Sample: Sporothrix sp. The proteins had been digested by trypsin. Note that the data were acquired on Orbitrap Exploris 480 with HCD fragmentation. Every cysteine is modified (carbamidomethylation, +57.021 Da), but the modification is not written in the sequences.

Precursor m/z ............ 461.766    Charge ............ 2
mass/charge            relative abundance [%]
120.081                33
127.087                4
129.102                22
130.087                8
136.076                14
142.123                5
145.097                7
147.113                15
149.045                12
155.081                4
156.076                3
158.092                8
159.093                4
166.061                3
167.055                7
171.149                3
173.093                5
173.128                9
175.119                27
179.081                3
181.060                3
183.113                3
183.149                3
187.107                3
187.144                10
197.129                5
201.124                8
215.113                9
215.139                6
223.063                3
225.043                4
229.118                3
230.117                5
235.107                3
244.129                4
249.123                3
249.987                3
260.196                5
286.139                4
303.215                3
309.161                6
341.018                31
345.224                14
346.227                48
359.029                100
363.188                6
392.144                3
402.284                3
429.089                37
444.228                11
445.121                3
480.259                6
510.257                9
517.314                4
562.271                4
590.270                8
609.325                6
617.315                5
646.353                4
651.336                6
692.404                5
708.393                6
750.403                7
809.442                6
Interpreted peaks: y1 +K (147.11); y3 +SE (363.19); y4 +F (510.26); y5 +V (609.33); y6 +V (708.39); y7 +T (809.44); b2 +LT (215.14); y1-H2O (129.10); y1-NH3 (130.09); b2-H2O (197.13); a2 (187.14); imm. F (120.08)
Proposed peptides:
  LTVVFSEK [secure]
Formula: C43H71N9O13
Backbone bonds with an ion: 6 of 7
Residues whose order the peaks leave open: S6-E7